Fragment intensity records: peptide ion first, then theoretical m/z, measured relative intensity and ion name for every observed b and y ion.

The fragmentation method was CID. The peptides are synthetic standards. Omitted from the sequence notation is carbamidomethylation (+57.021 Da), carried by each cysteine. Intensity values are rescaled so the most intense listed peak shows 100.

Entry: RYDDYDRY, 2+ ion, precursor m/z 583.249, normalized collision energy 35
```
1009.390  7 y(7)
984.417  2 b(7)
846.326  9 y(6)
828.316  59 b(6)
731.299  29 y(5)
713.289  10 b(5)
616.273  79 y(4)
550.226  100 b(4)
492.712  24 b(7)^2
453.209  19 y(3)
435.199  35 b(3)
338.182  51 y(2)
320.172  5 b(2)
275.616  3 b(4)^2
182.081  3 y(1)
```

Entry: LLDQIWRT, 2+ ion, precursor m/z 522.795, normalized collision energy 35
```
931.500  3 y(7)
925.525  8 b(7)
818.416  84 y(6)
769.424  17 b(6)
703.389  15 y(5)
583.345  30 b(5)
575.330  22 y(4)
470.261  18 b(4)
466.253  5 y(7)^2
463.266  100 b(7)^2
462.246  77 y(3)
409.711  8 y(6)^2
352.198  2 y(5)^2
342.202  11 b(3)
276.167  28 y(2)
227.175  25 b(2)
```

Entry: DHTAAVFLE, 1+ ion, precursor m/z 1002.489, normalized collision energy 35
```
887.462  5 y(8)
855.436  100 b(8)
750.403  4 y(7)
742.352  49 b(7)
649.356  1 y(6)
595.283  40 b(6)
578.318  2 y(5)
496.215  15 b(5)
425.178  3 b(4)
```

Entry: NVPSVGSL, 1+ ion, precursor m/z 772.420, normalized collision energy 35
```
641.325  6 b(7)
559.309  100 y(6)
554.293  3 b(6)
497.272  3 b(5)
375.224  1 y(4)
```

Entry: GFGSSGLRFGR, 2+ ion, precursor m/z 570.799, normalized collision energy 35
```
966.479  62 b(10)
936.501  10 y(9)
909.458  14 b(9)
879.480  10 y(8)
792.448  14 y(7)
762.389  62 b(8)
705.415  19 y(6)
648.394  10 y(5)
606.288  5 b(7)
542.288  71 y(10)^2
535.310  29 y(4)
493.204  10 b(6)
483.743  10 b(10)^2
468.754  81 y(9)^2
440.243  52 y(8)^2
436.183  5 b(5)
396.727  24 y(7)^2
379.209  100 y(3)
353.211  19 y(6)^2
349.151  10 b(4)
324.701  5 y(5)^2
262.119  19 b(3)
232.140  14 y(2)
205.097  29 b(2)
175.119  19 y(1)
```